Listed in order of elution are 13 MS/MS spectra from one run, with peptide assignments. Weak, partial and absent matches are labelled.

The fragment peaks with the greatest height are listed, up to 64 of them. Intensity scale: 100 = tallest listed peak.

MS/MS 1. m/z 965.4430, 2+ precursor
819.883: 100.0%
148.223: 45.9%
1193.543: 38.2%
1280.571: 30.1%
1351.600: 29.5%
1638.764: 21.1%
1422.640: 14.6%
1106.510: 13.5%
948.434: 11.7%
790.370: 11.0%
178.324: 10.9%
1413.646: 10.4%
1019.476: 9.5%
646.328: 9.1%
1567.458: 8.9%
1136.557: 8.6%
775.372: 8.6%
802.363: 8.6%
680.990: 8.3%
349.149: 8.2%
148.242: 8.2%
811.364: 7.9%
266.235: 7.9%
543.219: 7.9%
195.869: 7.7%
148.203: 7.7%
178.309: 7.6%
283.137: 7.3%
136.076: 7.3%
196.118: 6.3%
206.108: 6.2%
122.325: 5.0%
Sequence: SNFSAAASSSAASGSGPTESR at M+1 (good)
Modifications: none
Matched intensity: 36%
Fragment matches: 349.149 b3, 646.328 y6, 790.370 y8, 948.434 y10, 1019.476 y11, 1106.510 y12, 1193.543 y13, 1280.571 y14, 1351.600 y15, 1422.640 y16

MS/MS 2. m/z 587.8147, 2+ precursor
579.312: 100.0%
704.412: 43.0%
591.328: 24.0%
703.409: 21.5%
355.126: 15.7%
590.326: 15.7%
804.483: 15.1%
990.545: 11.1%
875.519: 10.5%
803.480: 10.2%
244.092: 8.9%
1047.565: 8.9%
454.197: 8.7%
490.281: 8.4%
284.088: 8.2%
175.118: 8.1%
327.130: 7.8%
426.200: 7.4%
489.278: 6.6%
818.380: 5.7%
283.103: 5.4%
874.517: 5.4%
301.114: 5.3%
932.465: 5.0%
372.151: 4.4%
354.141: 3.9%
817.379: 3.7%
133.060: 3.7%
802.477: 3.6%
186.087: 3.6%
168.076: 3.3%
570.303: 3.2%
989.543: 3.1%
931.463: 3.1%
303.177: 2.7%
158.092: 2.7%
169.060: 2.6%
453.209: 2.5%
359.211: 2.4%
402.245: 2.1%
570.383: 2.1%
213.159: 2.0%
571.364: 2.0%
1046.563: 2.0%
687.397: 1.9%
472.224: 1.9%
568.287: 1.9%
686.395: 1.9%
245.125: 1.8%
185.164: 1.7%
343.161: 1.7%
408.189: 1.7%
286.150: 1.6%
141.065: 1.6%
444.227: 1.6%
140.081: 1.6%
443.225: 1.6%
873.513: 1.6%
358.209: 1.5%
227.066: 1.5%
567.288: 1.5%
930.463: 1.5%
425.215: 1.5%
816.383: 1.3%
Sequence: QGDAVLTSVQR at M+1 (firm)
Modifications: none
Matched intensity: 49%
Fragment matches: 158.092 a2, 168.076 b2-H2O, 169.060 b2-NH3, 175.118 y1, 186.087 b2, 244.092 int. GDA, 283.103 b3-H2O, 284.088 b3-NH3, 286.150 y2-NH3, 301.114 b3, 303.177 y2, 343.161 int. GDAV, 354.141 b4-H2O, 355.126 b4-NH3, 372.151 b4, 402.245 y3, 453.209 b5-H2O, 454.197 b5-NH3, 489.278 y4, 590.326 y5, 591.328 y5 isotope, 703.409 y6, 704.412 y6 isotope, 802.477 y7, 803.480 y7 isotope, 873.513 y8, 874.517 y8 isotope

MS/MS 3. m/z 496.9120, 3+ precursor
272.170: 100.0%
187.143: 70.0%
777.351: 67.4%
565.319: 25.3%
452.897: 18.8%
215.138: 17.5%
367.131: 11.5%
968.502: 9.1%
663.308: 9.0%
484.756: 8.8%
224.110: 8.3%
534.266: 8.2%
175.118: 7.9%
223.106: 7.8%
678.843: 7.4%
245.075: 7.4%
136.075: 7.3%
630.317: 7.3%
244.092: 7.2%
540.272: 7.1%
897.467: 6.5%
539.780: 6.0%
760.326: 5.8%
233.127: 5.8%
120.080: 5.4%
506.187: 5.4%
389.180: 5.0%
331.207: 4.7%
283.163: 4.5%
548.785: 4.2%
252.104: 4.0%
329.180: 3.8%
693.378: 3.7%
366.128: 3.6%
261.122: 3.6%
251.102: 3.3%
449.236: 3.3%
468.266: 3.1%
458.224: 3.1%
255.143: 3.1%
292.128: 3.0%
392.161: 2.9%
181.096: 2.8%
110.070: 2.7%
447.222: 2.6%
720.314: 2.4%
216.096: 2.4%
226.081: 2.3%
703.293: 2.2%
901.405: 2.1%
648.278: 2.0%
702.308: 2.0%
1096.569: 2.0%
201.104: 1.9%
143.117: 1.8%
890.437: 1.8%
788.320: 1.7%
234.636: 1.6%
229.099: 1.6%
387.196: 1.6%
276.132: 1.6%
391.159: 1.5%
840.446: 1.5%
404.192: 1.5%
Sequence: MPYQAGFQPHGVR at M+1 (firm)
Modifications: none
Matched intensity: 29%
Fragment matches: 110.070 immonium H, 120.080 immonium F, 136.075 immonium Y, 175.118 y1, 201.104 a2, 229.099 b2, 234.636 y4(2+), 276.132 int. AGF, 283.163 y5(2+), 331.207 y3, 389.180 int. PYQ, 392.161 b3, 404.192 int. QAGF, 449.236 y8(2+), 452.897 y12(3+), 468.266 y4, 484.756 y9(2+), 540.272 y10-NH3(2+), 548.785 y10(2+), 565.319 y5, 630.317 y11(2+), 648.278 b6, 678.843 y12(2+), 693.378 y6, 840.446 y7, 897.467 y8, 968.502 y9, 1096.569 y10

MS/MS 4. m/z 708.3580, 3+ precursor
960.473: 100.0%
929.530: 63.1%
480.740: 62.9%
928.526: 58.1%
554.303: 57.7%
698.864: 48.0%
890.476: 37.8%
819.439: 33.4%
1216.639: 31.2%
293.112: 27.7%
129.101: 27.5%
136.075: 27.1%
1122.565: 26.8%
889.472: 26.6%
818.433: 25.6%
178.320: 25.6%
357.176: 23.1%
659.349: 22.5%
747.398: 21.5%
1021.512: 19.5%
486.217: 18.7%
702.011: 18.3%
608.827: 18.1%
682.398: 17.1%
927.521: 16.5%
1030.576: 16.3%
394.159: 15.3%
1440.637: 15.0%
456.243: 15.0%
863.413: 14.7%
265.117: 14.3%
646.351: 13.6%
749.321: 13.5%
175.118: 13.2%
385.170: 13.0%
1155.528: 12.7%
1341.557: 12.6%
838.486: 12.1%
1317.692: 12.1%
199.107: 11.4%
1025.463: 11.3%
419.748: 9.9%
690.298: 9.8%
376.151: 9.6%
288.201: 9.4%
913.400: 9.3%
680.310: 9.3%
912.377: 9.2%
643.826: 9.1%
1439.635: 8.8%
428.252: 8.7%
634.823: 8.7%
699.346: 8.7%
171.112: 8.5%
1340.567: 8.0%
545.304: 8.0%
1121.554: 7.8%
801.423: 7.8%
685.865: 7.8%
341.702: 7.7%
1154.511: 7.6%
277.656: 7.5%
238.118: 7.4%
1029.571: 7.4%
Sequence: GRGYEGEYLEEGVKPPNAR at M+2 (good)
Modifications: none
Matched intensity: 19%
Fragment matches: 136.075 immonium Y, 175.118 y1, 277.656 y5(2+), 341.702 y6(2+), 419.748 y8(2+), 554.303 y5, 682.398 y6, 702.011 parent-NH3(3+), 749.321 b7, 838.486 y8, 912.377 b8, 1025.463 b9, 1154.511 b10, 1340.567 b12, 1439.635 b13, 1440.637 b13 isotope

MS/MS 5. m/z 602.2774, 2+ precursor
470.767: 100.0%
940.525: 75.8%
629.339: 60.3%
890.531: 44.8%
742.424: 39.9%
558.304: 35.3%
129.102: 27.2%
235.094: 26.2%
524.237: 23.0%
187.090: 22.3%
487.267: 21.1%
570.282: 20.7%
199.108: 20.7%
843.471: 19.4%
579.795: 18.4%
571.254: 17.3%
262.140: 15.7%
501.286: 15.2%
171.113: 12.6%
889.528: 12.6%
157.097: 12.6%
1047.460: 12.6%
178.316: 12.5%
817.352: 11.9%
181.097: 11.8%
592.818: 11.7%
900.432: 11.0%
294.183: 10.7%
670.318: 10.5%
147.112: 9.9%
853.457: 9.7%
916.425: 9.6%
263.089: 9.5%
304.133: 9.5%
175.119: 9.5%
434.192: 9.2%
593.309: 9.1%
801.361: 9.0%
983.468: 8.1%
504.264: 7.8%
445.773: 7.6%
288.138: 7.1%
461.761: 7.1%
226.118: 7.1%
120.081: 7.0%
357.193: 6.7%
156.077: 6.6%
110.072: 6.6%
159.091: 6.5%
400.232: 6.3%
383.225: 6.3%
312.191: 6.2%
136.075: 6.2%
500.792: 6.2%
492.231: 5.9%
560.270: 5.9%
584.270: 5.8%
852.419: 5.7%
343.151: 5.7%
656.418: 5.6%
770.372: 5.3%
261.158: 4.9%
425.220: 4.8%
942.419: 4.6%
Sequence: GVMVM[Oxidation]VHGDDK (fair); alternatively GVM[Oxidation]VMVHGDDK (speculative)
The peaks do not settle the modification site.
Fragment matches (top candidate): 110.072 immonium H, 129.102 a2, 147.112 y1, 157.097 b2, 262.140 y2, 288.138 b3, 434.192 y4, 524.237 y9(2+), 570.282 parent-CH4SO(2+), 571.254 y5, 670.318 y6, 770.372 b7, 817.352 y7, 852.419 y8-CH4SO, 916.425 y8, 942.419 b9, 983.468 y9-CH4SO, 1047.460 y9

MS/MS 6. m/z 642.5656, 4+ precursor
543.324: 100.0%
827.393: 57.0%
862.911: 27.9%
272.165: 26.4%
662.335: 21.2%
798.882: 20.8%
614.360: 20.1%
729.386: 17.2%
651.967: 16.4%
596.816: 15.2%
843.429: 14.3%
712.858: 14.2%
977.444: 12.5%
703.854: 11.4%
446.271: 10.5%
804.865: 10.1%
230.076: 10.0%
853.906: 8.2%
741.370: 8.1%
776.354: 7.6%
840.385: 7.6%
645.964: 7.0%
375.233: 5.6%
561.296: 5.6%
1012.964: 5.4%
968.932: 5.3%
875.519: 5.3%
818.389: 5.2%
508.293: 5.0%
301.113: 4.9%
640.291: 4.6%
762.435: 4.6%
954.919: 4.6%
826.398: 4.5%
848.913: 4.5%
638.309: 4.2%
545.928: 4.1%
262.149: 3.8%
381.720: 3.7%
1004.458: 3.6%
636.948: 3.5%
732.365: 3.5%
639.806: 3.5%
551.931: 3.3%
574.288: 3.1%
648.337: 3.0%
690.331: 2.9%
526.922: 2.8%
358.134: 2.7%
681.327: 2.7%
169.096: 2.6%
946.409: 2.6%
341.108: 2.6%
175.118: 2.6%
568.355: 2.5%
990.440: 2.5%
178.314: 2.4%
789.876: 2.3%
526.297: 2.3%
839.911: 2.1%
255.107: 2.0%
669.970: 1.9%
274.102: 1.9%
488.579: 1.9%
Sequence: RLQGLGHLC[Nethylmaleimide]AM[Oxidation]TGDGANDAPALSR at M+2 (firm)
Modifications: N-ethylmaleimide on C9 and oxidation on M11
Matched intensity: 41%
Fragment matches: 175.118 y1, 230.076 int. GDG, 262.149 y2, 272.165 y5(2+), 274.102 int. TGD, 301.113 int. AND, 358.134 int. DGAN, 375.233 y3, 381.720 b7(2+), 446.271 y4, 526.297 y5-NH3, 543.324 y5, 568.355 b5, 614.360 y6, 729.386 y7, 762.435 b7, 843.429 y8, 875.519 b8, 990.440 y19-H2O(2+)

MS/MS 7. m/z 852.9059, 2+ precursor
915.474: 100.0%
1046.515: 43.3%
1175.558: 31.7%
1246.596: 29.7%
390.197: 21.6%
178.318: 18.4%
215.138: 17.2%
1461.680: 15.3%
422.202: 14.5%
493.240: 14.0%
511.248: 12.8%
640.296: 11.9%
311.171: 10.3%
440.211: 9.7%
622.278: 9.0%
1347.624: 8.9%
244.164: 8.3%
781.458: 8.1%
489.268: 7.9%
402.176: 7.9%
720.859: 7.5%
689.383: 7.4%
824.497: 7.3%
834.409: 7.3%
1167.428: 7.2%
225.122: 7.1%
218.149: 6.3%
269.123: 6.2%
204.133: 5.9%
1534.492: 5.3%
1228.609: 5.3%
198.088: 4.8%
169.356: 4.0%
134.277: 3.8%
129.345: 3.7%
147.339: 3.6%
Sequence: ELGGTAEMPESLVGEGK at M+1 (good)
Modifications: none
Matched intensity: 65%
Fragment matches: 204.133 y2, 215.138 a2, 225.122 b2-H2O, 390.197 y4, 440.211 b5-H2O, 489.268 y5, 511.248 b6-H2O, 640.296 b7-H2O, 689.383 y7, 915.474 y9, 1046.515 y10, 1175.558 y11, 1246.596 y12, 1461.680 y15

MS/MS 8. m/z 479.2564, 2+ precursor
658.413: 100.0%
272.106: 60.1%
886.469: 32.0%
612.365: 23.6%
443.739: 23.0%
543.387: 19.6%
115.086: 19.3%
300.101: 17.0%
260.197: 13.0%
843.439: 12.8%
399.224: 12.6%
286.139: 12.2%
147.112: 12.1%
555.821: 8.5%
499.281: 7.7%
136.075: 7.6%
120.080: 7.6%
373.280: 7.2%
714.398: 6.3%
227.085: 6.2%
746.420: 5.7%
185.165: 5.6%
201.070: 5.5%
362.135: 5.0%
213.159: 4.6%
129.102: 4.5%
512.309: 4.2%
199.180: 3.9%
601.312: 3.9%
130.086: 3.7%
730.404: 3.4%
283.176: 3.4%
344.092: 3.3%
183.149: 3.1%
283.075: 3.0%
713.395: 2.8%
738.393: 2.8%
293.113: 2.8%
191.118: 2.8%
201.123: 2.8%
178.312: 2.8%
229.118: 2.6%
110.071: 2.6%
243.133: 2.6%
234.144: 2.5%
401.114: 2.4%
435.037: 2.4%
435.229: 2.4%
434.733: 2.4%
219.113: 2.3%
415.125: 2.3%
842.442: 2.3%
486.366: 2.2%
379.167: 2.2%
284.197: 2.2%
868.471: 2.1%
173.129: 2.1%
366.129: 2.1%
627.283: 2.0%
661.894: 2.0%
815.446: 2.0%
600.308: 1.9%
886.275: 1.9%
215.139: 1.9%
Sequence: AC[Nethylmaleimide]N[Deamidated]GLLLK (firm)
Modifications: N-ethylmaleimide on C2 and deamidation on N3
Error: -1.9 ppm
Matched intensity: 62%
Fragment matches: 129.102 y1-H2O, 130.086 y1-NH3, 147.112 y1, 260.197 y2, 272.106 a2, 284.197 int. GLL, 286.139 int. N[Deamidated]GL, 300.101 b2, 344.092 int. C[Nethylmaleimide]N[Deamidated], 373.280 y3, 399.224 int. N[Deamidated]GLL, 401.114 int. C[Nethylmaleimide]N[Deamidated]G, 415.125 b3, 435.229 y7-NH3(2+), 443.739 y7(2+), 486.366 y4, 543.387 y5, 658.413 y6, 886.469 y7

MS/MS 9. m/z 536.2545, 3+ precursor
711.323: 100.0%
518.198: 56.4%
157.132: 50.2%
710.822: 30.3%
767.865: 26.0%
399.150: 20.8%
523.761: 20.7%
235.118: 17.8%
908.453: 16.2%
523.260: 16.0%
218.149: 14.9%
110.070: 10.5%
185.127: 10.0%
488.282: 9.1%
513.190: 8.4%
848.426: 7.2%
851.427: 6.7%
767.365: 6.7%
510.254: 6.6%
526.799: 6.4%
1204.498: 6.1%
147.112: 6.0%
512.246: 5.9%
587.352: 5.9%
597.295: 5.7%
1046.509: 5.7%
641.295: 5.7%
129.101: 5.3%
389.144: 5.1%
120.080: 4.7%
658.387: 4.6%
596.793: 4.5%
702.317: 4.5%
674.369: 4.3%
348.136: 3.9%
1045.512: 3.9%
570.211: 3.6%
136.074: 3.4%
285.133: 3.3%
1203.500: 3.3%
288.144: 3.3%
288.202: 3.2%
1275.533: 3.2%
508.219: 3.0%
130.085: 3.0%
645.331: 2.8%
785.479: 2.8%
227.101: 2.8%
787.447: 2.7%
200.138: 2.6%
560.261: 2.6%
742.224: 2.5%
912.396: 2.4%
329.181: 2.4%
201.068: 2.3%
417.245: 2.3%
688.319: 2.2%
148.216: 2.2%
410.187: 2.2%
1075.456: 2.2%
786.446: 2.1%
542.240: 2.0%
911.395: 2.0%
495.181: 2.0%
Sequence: ALC[Nethylmaleimide]FHGPLMYEAK at M+2 (good)
Modifications: N-ethylmaleimide on C3
Matched intensity: 64%
Fragment matches: 110.070 immonium H, 120.080 immonium F, 129.101 y1-H2O, 130.085 y1-NH3, 136.074 immonium Y, 147.112 y1, 157.132 a2, 185.127 b2, 200.138 y2-H2O, 218.149 y2, 329.181 y3-H2O, 510.254 y4, 513.190 int. C[Nethylmaleimide]FH, 523.260 y9(2+), 523.761 y9(2+) isotope, 542.240 b4-H2O, 570.211 int. C[Nethylmaleimide]FHG, 596.793 y10(2+), 597.295 y10(2+) isotope, 641.295 y5, 710.822 y11(2+), 711.323 y11(2+) isotope, 767.365 y12(2+), 767.865 y12(2+) isotope, 851.427 y7, 908.453 y8, 1045.512 y9, 1046.509 y9 isotope

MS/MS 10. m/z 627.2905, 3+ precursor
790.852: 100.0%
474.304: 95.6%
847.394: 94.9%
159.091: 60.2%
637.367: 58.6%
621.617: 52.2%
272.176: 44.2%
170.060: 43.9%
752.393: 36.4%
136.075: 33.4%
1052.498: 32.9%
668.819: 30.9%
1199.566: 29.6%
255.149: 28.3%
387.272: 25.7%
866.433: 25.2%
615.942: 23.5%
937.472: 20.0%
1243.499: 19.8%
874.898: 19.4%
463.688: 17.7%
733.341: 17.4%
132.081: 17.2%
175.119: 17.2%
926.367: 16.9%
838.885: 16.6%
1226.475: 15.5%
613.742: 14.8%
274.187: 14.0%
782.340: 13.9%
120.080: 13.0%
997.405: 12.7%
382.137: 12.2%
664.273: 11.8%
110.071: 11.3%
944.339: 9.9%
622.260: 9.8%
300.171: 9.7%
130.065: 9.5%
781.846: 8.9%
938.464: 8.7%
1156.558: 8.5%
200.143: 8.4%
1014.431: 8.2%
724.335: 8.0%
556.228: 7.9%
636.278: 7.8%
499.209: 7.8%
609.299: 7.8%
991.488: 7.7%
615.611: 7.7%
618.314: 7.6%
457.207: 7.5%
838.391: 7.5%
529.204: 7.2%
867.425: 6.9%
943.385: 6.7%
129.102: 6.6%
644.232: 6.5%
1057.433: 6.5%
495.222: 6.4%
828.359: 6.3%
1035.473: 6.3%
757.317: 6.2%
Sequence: WLDEHFN[Deamidated]ANDYSIVR (firm)
Modifications: deamidation on N7
Error: -2.1 ppm
Matched intensity: 80%
Organism: Rhodotorula toruloides
Fragment matches: 110.071 immonium H, 120.080 immonium F, 136.075 immonium Y, 159.091 immonium W, 175.119 y1, 272.176 a2, 274.187 y2, 300.171 b2, 382.137 int. DEH, 387.272 y3, 463.688 b7-NH3(2+), 474.304 y4, 495.222 int. LDEH, 499.209 b8-NH3(2+), 529.204 int. DEHF, 556.228 b9-NH3(2+), 613.742 b10-NH3(2+), 621.617 parent-NH3(3+), 622.260 b10(2+), 637.367 y5, 668.819 y11(2+), 724.335 y12-H2O(2+), 733.341 y12(2+), 752.393 y6, 781.846 y13-H2O(2+), 782.340 y13-NH3(2+), 790.852 y13(2+), 828.359 b6, 838.391 y14-H2O(2+), 838.885 y14-NH3(2+), 847.394 y14(2+), 866.433 y7, 926.367 b7-NH3, 937.472 y8, 943.385 b7, 997.405 b8-NH3, 1014.431 b8, 1035.473 y9-NH3, 1052.498 y9, 1199.566 y10, 1226.475 b10-NH3, 1243.499 b10

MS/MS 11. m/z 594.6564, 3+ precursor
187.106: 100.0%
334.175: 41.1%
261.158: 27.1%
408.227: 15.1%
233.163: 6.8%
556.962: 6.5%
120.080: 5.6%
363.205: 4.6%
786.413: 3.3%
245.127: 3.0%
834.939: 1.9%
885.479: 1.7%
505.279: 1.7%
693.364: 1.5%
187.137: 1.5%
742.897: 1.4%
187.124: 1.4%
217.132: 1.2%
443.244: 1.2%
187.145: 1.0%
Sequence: IPSVVYTHPEVAWVGK (good)
Modifications: none
Error: -2.1 ppm
Matched intensity: 52%
Termini: one end was not made by the enzyme
Fragment matches: 187.106 y2-NH3, 443.244 y8(2+), 556.962 y15(3+), 693.364 y12(2+), 742.897 y13(2+), 786.413 y14(2+), 834.939 y15(2+), 885.479 y8

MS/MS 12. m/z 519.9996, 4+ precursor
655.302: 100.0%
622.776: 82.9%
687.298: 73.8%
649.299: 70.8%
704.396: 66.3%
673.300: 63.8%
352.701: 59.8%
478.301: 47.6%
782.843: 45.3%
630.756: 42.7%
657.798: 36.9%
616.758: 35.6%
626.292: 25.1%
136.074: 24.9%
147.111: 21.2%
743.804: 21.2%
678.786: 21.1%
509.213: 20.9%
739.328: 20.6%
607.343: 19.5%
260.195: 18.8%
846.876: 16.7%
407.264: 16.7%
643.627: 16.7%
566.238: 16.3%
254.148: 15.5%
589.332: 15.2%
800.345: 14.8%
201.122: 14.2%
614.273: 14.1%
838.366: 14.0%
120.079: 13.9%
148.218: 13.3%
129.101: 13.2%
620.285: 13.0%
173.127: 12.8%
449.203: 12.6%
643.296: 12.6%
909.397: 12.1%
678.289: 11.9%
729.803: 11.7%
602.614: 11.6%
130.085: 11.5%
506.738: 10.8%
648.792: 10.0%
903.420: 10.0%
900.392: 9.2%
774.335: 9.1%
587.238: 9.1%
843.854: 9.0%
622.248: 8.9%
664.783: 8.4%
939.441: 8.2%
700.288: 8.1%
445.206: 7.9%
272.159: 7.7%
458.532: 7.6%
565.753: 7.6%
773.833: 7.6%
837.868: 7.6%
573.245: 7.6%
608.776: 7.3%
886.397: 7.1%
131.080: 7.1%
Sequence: ISALQSYSELNEPEAFLK plus a calcium ion in place of two protons (+37.947 Da), site not determined (good)
Fragment matches: 120.079 immonium F, 129.101 y1-H2O, 130.085 y1-NH3, 136.074 immonium Y, 147.111 y1, 173.127 a2, 201.122 b2, 254.148 b3-H2O, 260.195 y2, 272.159 b3, 352.701 y6(2+), 407.264 y3, 445.206 int. PEAF, 478.301 y4, 589.332 y5-H2O, 607.343 y5, 614.273 y10(2+), 648.792 y11-H2O(2+), 657.798 y11(2+), 704.396 y6, 739.328 y12(2+), 773.833 y13-H2O(2+), 774.335 y13-NH3(2+), 782.843 y13(2+), 837.868 y14-H2O(2+), 838.366 y14-NH3(2+), 846.876 y14(2+), 903.420 y15(2+)

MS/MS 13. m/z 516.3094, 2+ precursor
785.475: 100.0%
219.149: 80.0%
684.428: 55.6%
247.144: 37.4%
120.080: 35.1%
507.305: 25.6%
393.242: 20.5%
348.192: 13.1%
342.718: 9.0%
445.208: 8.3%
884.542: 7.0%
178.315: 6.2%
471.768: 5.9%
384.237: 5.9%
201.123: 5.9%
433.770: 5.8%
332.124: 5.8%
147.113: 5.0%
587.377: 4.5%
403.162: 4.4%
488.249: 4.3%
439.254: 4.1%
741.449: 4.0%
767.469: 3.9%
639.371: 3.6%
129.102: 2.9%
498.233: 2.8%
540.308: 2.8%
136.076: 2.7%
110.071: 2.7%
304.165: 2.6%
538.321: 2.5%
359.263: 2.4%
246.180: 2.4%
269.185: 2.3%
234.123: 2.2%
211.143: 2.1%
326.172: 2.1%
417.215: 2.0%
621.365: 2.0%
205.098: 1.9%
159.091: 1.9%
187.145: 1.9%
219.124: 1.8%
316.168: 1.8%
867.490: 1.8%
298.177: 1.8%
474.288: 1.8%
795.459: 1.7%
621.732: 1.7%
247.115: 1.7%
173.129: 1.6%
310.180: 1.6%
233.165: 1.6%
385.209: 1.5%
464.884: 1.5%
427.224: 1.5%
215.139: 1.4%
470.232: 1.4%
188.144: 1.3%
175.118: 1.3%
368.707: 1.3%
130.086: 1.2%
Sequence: FVTPLDLVK (firm)
Modifications: none
Error: -2.0 ppm
Matched intensity: 83%
Termini: one end was not made by the enzyme
Fragment matches: 120.080 immonium F, 129.102 y1-H2O, 130.086 y1-NH3, 147.113 y1, 173.129 int. VT-CO, 201.123 int. VT, 211.143 int. PL, 219.149 a2, 246.180 y2, 247.144 b2, 298.177 int. VTP, 326.172 int. PLD, 342.718 y6(2+), 348.192 b3, 359.263 y3, 384.237 y7-H2O(2+), 393.242 y7(2+), 433.770 y8-H2O(2+), 439.254 int. PLDL, 474.288 y4, 507.305 parent-H2O(2+), 538.321 int. PLDLV, 587.377 y5, 684.428 y6, 767.469 y7-H2O, 785.475 y7, 867.490 b8-H2O, 884.542 y8

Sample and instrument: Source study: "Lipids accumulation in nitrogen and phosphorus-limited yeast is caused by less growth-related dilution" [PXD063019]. Species in the dataset: Yarrowia lipolytica and Rhodotorula toruloides. Experimental condition: strain: IFO0880; material: cells; method: label-free data-dependent acquisition, Orbitrap Fusion Lumos. Proteins were proteolysed with trypsin. The fragmentation method was HCD.